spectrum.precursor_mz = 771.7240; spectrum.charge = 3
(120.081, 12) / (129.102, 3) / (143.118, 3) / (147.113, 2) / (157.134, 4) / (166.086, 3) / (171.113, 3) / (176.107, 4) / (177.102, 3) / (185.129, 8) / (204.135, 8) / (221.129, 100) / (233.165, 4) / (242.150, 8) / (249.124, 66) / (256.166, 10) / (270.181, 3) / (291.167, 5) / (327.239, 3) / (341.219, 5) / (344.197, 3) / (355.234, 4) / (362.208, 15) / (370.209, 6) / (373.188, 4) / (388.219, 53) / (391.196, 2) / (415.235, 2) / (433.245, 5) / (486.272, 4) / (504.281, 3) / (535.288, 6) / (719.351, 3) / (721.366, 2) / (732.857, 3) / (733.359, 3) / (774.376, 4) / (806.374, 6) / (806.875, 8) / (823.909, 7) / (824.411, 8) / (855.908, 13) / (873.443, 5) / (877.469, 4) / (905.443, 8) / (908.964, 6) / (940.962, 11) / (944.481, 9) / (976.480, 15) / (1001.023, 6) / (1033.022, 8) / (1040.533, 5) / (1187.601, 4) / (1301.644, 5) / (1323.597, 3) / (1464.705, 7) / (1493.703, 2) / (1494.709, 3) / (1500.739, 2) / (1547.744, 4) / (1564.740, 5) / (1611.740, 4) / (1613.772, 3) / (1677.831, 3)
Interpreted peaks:
immonium F	120.08
y1-H2O+	129.10
internal AV-CO	143.12
y1+	147.11
internal IA-CO	157.13
internal AV	171.11
internal IA	185.13
y2+	204.14
a2+	221.13
internal AAV	242.15
b2+	249.12
internal IAA	256.17
internal AVV	270.18
y3+	291.17
internal AAVV	341.22
b3-H2O+	344.20
internal IAAV	355.23
b3+	362.21
y4-H2O+	370.21
y4+	388.22
b4-H2O+	415.24
b4+	433.25
b5-H2O+	486.27
b5+	504.28
y5+	535.29
y6+	721.37
y11++	732.86
y11++ iso1	733.36
y12-CH4SO++	774.38
y12++	806.37
y12++ iso1	806.88
y13-CH4SO++	823.91
y13-CH4SO++ iso1	824.41
y13++	855.91
y14-CH4SO++	873.44
y7+	877.47
y14++	905.44
y15-CH4SO++	908.96
y15++	940.96
y16-CH4SO++	944.48
y16++	976.48
y17-CH4SO++	1001.02
y17++	1033.02
y8+	1040.53
y9+	1187.60
y10+	1301.64
y11+	1464.71
y12-CH4SO+	1547.74
y12+	1611.74
Candidate: TFIAAVVM[Oxidation]YNFYRWFPSGK
Certainty: near certain
Competing matches: none found
Precursor error: +2.1 ppm; Intensity explained: 91%; From protein: Fanconi anemia group M protein (FANCM, Q8IYD8); Location: 118-136; Organism: Homo sapiens; Measured neutral mass: 2312.150 Da; Order not shown by the fragments: T1-F2

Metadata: The biological source of the sample is Homo sapiens. The proteins had been digested by trypsin. Spectra were acquired by HCD fragmentation.